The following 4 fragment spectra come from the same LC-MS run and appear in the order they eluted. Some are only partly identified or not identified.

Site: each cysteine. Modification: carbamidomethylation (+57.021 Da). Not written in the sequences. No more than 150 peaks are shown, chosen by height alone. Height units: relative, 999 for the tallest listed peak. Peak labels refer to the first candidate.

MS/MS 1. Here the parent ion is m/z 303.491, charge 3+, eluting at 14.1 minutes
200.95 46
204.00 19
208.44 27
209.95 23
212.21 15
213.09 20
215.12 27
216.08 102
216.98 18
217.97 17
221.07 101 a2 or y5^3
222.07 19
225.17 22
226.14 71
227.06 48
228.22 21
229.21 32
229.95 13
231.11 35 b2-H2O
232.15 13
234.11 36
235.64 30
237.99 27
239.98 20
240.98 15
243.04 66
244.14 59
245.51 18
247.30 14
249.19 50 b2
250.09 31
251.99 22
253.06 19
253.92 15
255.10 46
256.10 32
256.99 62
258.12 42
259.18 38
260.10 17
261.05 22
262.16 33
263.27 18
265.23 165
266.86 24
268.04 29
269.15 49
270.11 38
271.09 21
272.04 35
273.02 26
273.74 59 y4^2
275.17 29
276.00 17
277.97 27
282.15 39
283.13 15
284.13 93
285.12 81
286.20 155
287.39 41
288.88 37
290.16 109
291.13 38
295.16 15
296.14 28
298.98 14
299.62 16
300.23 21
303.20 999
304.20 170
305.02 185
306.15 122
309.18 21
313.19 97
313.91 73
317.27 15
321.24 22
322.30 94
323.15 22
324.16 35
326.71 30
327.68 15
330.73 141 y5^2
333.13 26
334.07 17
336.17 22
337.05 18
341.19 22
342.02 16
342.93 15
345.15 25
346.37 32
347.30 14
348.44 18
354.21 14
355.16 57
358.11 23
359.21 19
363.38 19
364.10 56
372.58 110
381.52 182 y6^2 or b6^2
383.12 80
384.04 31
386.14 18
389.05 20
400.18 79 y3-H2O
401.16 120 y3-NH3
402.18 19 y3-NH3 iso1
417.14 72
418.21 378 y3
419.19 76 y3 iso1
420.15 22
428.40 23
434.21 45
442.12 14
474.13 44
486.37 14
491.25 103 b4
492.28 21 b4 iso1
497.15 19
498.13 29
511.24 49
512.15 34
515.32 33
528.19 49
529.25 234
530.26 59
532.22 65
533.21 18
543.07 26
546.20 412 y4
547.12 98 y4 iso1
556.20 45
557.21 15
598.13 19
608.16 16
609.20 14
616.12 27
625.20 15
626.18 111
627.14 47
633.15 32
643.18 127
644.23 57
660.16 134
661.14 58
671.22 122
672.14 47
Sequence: FTNQDRK [55%]

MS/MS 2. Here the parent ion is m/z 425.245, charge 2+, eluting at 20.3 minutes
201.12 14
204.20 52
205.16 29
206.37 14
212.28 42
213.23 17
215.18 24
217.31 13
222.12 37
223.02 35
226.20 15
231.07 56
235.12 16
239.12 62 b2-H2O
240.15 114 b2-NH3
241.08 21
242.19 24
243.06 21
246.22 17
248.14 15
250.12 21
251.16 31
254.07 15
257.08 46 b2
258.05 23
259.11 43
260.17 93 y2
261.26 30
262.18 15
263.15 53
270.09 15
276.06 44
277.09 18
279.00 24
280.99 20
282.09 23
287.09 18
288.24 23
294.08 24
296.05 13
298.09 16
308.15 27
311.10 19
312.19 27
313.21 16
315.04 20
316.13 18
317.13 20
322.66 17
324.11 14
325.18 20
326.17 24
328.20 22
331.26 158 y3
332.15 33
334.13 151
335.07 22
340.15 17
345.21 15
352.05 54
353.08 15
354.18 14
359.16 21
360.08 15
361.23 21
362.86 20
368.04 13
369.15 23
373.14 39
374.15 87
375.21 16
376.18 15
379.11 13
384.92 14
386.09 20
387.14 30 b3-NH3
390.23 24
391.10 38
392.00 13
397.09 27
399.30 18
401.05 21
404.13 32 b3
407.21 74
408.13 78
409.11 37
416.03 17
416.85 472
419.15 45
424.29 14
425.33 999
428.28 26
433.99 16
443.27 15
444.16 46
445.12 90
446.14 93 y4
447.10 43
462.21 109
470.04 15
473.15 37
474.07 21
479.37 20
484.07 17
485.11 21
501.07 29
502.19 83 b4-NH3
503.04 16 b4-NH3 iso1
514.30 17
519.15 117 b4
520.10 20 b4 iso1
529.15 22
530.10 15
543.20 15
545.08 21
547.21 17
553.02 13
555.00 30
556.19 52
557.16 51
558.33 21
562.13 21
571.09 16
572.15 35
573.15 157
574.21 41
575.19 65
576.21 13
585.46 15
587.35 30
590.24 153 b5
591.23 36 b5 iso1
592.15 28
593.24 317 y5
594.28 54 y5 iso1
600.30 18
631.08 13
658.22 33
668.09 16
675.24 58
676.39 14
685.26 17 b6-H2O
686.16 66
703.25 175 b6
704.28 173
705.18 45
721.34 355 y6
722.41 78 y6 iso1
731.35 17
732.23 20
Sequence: KQFDAIK [95%]

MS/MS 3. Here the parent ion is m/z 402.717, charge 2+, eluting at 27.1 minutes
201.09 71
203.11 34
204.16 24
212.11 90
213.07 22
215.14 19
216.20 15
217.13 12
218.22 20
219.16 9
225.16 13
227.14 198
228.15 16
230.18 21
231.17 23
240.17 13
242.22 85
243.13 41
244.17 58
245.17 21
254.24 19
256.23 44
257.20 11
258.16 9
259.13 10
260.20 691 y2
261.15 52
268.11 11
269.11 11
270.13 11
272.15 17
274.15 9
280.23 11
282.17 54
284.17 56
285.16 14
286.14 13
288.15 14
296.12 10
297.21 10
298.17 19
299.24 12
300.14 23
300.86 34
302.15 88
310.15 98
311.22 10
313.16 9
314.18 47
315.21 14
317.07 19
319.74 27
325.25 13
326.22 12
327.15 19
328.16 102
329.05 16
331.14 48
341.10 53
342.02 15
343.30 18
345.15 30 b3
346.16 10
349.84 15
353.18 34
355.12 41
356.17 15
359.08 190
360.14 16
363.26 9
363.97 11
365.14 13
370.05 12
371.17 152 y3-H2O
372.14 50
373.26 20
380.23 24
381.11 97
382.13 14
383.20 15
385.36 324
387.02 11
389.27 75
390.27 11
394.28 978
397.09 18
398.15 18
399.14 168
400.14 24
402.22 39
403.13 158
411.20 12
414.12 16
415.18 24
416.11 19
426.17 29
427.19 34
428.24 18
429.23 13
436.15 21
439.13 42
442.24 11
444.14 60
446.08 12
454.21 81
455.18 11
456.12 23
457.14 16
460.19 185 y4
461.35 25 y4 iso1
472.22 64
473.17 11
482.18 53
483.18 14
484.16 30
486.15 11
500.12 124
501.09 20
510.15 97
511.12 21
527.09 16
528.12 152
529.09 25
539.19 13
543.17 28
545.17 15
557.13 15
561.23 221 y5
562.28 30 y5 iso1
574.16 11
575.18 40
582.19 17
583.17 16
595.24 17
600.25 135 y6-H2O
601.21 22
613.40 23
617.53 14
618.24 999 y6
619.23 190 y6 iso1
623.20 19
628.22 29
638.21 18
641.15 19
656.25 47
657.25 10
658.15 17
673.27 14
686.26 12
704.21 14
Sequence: WGTAELK [90%]

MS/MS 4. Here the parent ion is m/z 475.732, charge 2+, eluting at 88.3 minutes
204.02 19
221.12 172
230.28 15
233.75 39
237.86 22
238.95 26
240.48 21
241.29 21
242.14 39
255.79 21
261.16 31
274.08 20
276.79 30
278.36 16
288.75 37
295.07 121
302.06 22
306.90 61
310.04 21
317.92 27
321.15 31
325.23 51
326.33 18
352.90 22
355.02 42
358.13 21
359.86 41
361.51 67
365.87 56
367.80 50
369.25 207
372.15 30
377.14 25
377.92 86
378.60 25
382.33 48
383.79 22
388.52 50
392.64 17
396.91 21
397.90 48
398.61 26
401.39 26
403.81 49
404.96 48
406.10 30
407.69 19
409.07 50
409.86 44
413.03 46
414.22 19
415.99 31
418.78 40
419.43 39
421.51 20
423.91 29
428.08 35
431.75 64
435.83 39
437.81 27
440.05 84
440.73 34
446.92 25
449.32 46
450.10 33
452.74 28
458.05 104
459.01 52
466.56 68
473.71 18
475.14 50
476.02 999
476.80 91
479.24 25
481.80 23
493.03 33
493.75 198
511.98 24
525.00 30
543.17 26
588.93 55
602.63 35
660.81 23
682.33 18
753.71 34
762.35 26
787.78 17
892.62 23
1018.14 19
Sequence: none found

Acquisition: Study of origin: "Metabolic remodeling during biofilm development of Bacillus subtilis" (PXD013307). The sample is from Bacillus subtilis subsp. subtilis NCIB 3610 = ATCC 6051 = DSM 10. Time-resolved study of metabolic remodeling during pellicle biofilm development in Bacillus subtilis, combining metabolomics, transcriptomics and proteomics. Biofilm cells were sampled at time points from 8 to 32 hours of growth; these runs are proteomic analyses of late biofilm time points. Experimental condition: strain: NCIB 3610; material: pellicle biofilm cells; time: 28 h. Proteins were digested with trypsin. Frag. method: HCD. Fragments were measured at unit resolution, so match them within 0.5 m/z.